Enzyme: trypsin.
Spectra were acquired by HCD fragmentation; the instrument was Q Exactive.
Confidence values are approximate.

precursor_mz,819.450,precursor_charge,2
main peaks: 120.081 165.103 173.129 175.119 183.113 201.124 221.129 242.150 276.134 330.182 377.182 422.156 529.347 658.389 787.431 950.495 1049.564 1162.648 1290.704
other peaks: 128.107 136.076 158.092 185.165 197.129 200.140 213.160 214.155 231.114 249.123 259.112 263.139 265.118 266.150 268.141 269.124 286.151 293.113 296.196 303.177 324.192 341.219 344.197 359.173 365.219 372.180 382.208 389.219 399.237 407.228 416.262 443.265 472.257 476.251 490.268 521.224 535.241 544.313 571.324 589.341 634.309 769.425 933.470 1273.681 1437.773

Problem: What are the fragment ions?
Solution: 120.081 (immonium F), 136.076 (immonium Y), 158.092 (y1-NH3), 173.129 (a2), 175.119 (y1), 183.113 (b2-H2O), 185.165 (int(LV-CO)), 201.124 (b2), 213.160 (int(LV)), 214.155 (int(QL-CO)), 221.129 (int(TF-CO)), 231.114 (int(TF-H2O)), 242.150 (int(QL)), 249.123 (int(TF)), 263.139 (int(VY)), 265.118 (int(YE-CO)), 276.134 (int(FQ)), 286.151 (y2-NH3), 293.113 (int(YE)), 303.177 (y2), 330.182 (b3-H2O), 341.219 (int(QLV)), 359.173 (int(TFQ-H2O)), 372.180 (int(EEL)), 377.182 (int(TFQ)), 389.219 (int(FQL)), 399.237 (y3-NH3), 416.262 (y3), 422.156 (int(YEE)), 476.251 (b4), 490.268 (int(TFQL)), 521.224 (int(VYEE)), 529.347 (y4), 535.241 (int(YEEL)), 571.324 (b5-H2O), 589.341 (b5), 658.389 (y5), 769.425 (y6-H2O), 787.431 (y6), 933.470 (y7-NH3), 950.495 (y7), 1049.564 (y8), 1162.648 (y9), 1273.681 (y10-NH3), 1290.704 (y10), 1437.773 (y11)

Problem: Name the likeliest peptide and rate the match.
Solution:
- VTFQLVYEELLQR | 99%

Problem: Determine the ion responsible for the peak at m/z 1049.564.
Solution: The identity of the m/z 1049.564 peak is y8: the last 8 residues (VYEELLQR), charge 1+.

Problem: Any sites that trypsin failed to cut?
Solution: Missed sites: 0.

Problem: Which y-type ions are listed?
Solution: y1, y2, y3, y4, y5, y6, y7, y8, y9, y10 and y11.